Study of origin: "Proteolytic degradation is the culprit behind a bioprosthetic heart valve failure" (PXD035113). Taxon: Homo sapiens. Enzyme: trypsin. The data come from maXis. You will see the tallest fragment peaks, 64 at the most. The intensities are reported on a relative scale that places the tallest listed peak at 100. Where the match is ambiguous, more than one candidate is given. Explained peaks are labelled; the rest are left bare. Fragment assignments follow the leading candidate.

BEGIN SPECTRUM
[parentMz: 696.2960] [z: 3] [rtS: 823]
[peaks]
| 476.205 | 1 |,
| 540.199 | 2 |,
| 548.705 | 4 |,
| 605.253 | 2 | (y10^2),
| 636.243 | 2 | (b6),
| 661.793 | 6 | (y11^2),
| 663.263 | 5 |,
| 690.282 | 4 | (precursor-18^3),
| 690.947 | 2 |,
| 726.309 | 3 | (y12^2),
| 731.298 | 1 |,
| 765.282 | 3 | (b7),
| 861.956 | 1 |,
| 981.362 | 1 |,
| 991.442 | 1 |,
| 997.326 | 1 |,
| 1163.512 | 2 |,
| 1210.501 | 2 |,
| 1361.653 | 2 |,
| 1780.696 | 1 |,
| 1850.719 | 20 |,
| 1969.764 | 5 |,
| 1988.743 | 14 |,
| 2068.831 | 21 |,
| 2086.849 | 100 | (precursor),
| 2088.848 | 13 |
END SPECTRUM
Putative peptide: SC(+57.02)SPGFELMEAPGEC(+57.02)C(+57.02)KK [60%]